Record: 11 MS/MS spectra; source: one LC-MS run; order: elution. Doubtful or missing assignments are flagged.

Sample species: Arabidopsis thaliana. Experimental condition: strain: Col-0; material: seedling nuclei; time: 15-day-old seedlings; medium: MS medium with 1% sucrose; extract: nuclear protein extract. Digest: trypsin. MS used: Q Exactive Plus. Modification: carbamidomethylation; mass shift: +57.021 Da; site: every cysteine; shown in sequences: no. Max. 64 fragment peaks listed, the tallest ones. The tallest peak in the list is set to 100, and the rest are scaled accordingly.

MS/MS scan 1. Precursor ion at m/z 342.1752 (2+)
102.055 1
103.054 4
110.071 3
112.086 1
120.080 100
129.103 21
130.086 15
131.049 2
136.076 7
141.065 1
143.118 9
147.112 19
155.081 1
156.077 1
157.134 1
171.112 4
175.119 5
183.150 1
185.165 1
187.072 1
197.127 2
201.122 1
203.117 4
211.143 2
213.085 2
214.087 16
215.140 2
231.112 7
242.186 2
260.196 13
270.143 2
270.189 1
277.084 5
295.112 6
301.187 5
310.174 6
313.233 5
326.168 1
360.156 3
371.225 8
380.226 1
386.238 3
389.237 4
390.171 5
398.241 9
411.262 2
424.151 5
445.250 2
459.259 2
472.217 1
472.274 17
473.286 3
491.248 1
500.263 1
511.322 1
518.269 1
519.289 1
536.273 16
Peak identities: no ion series assigned
Top hit: unknown

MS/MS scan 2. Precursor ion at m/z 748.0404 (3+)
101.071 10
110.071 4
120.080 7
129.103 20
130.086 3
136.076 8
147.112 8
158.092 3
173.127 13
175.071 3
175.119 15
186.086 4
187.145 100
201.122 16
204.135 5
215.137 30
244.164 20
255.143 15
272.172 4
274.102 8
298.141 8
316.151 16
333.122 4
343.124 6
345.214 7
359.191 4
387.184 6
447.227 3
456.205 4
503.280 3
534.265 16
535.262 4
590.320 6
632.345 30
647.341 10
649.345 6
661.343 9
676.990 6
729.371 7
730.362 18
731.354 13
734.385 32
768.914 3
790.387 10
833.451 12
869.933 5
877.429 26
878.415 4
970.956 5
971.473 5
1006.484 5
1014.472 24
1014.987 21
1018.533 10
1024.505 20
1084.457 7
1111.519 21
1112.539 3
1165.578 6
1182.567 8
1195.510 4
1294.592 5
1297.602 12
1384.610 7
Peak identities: 175.119 y1, 447.227 y4, 534.265 y5, 647.341 y6, 734.385 y7, 833.451 y8, 1018.533 y10, 1165.578 y11, 768.914 y14(2+), 869.933 y16(2+), 970.956 y18(2+), 1014.472 y19(2+), 215.137 b2, 158.092 y1-NH3, 187.145 a2, 101.071 imm Q, 120.080 imm F
Top hit: TLSSDSDKDKFGQVSISNASR (secure)

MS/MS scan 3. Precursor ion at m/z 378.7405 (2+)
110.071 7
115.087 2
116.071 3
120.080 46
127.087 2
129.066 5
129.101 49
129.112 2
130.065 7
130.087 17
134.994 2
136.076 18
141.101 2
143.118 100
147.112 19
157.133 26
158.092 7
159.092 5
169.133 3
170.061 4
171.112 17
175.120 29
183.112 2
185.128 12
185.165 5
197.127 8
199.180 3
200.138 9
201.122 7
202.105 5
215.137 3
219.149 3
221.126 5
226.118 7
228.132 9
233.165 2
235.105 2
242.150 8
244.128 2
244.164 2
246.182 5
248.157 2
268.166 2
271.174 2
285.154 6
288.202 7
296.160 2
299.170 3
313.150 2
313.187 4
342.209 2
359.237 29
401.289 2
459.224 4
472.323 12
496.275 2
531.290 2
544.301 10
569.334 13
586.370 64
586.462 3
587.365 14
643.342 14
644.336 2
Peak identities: 175.120 y1, 288.202 y2, 359.237 y3, 472.323 y4, 586.370 y5, 171.112 b2, 285.154 b3, 158.092 y1-NH3, 271.174 y2-NH3, 342.209 y3-NH3, 569.334 y5-NH3, 143.118 a2, 157.133 int(LA-CO), 185.128 int(LA), 200.138 int(IN-CO), 228.132 int(IN), 299.170 int(NLA), 129.112 imm R
Top hit: GINLAIR (outside chance); alternatively GLNIALR (outside chance)
The sequence fits with Ile and with Leu.

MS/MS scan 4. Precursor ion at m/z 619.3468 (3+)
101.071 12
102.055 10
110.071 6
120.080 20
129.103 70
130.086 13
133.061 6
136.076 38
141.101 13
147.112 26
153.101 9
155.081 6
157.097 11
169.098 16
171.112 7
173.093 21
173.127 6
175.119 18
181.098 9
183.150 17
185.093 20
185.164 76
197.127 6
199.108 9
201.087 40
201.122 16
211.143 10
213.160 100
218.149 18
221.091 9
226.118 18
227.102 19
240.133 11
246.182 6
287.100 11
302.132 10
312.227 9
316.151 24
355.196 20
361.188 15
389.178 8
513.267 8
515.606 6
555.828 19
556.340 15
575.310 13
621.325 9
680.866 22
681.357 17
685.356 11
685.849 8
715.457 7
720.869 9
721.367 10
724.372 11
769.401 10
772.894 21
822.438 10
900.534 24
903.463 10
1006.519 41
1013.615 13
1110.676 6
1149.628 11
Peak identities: 147.112 y1, 218.149 y2, 822.438 y7, 1006.519 y9, 680.866 y12(2+), 724.372 y13(2+), 772.894 y14(2+), 515.606 y14(3+), 213.160 b2, 312.227 b3, 129.103 y1-H2O, 130.086 y1-NH3, 201.122 y2-NH3, 185.164 a2, 355.196 int(PEK), 101.071 imm Q, 102.055 imm E, 136.076 imm Y
Top hit: LVVPSPEKPSYAQLEAK (secure)

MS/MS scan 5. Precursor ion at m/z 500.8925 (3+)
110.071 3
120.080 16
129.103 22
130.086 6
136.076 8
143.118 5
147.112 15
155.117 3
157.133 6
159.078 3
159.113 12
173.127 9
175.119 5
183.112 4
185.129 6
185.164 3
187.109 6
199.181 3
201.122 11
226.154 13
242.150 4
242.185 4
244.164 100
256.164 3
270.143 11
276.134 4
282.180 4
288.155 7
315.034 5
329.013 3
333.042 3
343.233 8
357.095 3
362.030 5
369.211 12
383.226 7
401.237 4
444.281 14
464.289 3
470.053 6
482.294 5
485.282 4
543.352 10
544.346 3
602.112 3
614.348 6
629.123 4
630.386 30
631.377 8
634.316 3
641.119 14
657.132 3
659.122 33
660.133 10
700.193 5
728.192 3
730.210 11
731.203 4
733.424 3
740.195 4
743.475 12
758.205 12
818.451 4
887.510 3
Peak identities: no ion series assigned
Top hit: unassigned

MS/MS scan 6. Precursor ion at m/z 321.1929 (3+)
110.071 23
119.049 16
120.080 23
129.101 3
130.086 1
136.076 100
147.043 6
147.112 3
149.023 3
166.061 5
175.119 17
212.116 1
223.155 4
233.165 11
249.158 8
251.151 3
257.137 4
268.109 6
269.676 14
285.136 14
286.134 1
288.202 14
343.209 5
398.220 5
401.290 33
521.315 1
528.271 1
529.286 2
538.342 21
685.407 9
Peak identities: 175.119 y1, 288.202 y2, 401.290 y3, 538.342 y4, 269.676 y4(2+), 685.407 y5, 343.209 y5(2+), 521.315 y4-NH3, 249.158 a2, 223.155 int(HI-CO), 251.151 int(HI), 257.137 int(FH-CO), 285.136 int(FH), 398.220 int(IFH), 110.071 imm H, 120.080 imm F, 136.076 imm Y
Top hit: YIFHILR (secure)

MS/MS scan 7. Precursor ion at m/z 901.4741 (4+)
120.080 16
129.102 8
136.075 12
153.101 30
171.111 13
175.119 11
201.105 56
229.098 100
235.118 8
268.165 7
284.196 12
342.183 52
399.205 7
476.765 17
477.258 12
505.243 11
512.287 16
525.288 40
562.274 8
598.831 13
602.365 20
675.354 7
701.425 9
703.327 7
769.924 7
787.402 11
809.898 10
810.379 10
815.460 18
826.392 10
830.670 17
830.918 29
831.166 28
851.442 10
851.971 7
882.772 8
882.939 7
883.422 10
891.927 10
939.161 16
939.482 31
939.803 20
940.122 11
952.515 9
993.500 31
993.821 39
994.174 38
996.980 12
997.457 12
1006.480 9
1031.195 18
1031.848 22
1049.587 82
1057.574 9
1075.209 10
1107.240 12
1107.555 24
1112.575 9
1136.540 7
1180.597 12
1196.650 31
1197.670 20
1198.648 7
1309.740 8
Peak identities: 175.119 y1, 602.365 y6, 701.425 y7, 815.460 y8, 952.515 y9, 476.765 y9(2+), 1049.587 y10, 525.288 y10(2+), 1196.650 y11, 598.831 y11(2+), 1309.740 y12, 769.924 y15(2+), 851.442 y16(2+), 1180.597 y22(2+), 787.402 y22(3+), 939.161 y27(3+), 993.500 y28(3+), 1031.195 y29(3+), 1107.240 y31(3+), 830.670 y31(4+), 171.111 b2, 284.196 b3, 512.287 b5, 153.101 b2-H2O, 201.105 int(PM-CO), 229.098 int(PM), 235.118 int(PH), 268.165 int(GIP), 342.183 int(IPM), 399.205 int(GIPM), 505.243 int(PMIY), 675.354 int(PMIYGI), 120.080 imm F, 136.075 imm Y, 830.918 y31(4+) iso1, 831.166 y31(4+) iso2
Top hit: LGIPMIYGIDAVHGHNNVYGATIFPHNVGLGVTR (probable)

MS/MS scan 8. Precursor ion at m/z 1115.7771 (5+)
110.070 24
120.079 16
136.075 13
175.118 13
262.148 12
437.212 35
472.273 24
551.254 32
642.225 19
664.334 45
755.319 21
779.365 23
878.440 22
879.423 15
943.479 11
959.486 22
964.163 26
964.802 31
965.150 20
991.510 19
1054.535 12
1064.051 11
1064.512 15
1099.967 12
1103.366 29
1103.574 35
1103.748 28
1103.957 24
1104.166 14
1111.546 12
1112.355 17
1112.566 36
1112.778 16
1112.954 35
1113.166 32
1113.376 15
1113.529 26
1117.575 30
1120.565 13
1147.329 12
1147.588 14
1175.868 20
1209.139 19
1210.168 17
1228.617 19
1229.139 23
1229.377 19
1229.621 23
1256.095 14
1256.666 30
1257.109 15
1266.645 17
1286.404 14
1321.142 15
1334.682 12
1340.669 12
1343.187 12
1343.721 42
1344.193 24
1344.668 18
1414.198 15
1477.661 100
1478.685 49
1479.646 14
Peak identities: no ion series assigned
Top hit: not identified

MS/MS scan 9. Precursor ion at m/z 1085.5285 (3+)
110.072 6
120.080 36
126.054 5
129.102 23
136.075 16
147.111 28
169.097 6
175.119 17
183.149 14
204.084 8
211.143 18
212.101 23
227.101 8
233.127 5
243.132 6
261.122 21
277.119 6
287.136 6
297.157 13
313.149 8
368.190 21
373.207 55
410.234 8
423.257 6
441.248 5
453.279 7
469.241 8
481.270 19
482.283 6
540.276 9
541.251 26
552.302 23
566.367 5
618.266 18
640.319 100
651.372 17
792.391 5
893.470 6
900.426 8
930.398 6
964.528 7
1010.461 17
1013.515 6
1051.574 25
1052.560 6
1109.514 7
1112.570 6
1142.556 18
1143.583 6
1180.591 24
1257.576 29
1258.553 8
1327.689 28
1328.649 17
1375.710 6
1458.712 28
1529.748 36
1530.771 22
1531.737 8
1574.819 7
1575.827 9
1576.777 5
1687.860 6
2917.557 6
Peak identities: 147.111 y1, 423.257 y3, 552.302 y4, 651.372 y5, 964.528 y8, 1051.574 y9, 1180.591 y10, 1327.689 y11, 1458.712 y12, 1529.748 y13, 541.251 b5, 640.319 b6, 900.426 b8, 1013.515 b9, 1142.556 b10, 1257.576 b11, 129.102 y1-H2O, 212.101 int(PN), 233.127 int(PY-CO), 243.132 int(LE), 261.122 int(PY), 277.119 int(FE), 313.149 int(PNT), 469.241 int(PNTGV), 540.276 int(PNTGVA), 110.072 imm H, 120.080 imm F, 136.075 imm Y
Top hit: AGHFQVPYLEDPNTGVAMFESAEIVEYLK (secure)

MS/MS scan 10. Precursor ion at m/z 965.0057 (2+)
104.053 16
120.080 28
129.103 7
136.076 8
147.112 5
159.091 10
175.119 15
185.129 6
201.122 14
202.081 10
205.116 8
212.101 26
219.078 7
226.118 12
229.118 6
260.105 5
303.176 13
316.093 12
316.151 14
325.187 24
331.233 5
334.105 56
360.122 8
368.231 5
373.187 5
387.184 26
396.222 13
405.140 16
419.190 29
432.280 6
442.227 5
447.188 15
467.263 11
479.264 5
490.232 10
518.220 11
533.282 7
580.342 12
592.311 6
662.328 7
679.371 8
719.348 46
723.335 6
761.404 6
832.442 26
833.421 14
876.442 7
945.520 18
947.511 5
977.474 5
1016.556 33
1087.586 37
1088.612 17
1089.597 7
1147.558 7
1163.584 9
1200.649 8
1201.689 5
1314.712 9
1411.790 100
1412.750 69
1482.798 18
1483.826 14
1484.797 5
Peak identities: 175.119 y1, 303.176 y3, 533.282 y5, 662.328 y6, 719.348 y7, 832.442 y8, 945.520 y9, 1016.556 y10, 1087.586 y11, 1200.649 y12, 1314.712 y13, 1411.790 y14, 1482.798 y15, 219.078 b2, 334.105 b3, 447.188 b4, 518.220 b5, 316.093 b3-H2O, 419.190 a4, 490.232 a5, 185.129 int(IA), 201.122 int(DI-CO), 212.101 int(PN), 229.118 int(DI), 316.151 int(SDI), 325.187 int(PNL), 387.184 int(SDIA), 396.222 int(IAPN), 580.342 int(PNLAAL), 104.053 imm M
Top hit: MSDIAPNLAALIGEMVGAR (secure)

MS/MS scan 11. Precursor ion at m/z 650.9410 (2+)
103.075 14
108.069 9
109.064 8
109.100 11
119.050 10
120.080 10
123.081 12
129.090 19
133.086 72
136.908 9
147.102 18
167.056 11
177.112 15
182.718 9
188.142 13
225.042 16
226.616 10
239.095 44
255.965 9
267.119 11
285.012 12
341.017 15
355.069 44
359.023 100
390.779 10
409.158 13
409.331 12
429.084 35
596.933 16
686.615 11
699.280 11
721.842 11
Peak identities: no ion series assigned
Top hit: not identified